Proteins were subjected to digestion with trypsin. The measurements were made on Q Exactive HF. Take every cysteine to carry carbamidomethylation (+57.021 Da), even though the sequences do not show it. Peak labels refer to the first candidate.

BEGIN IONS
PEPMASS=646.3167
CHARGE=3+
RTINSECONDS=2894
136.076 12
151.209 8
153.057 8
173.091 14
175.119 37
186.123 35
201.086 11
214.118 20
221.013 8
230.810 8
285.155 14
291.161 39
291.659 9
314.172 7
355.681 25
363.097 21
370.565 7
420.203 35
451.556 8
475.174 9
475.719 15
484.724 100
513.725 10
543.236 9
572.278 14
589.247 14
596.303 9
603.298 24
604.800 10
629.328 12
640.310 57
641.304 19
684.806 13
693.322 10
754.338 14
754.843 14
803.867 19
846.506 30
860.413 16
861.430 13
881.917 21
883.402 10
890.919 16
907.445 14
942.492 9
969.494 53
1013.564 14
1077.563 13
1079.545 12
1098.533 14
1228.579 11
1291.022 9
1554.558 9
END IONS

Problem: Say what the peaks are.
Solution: y1 at 175.12, y4++ at 291.16, y5++ at 355.68, y6++ at 420.20, y7++ at 484.72, y11++ at 684.81, y15+++ at 603.30, b2 at 201.09, b3 at 314.17, b9 at 969.49, b10 at 1098.53, b14++ at 803.87, b15++ at 881.92, y5-NH3 at 693.32, y7-H2O++ at 475.72, y12-NH3++ at 754.34, y14-NH3++ at 860.41, a2 at 173.09, prec-H2O+++ at 640.31, immonium Y at 136.08, y12-NH3++ isotope at 754.84

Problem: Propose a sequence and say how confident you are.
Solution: EALVREGVDEEESYRR (almost certain)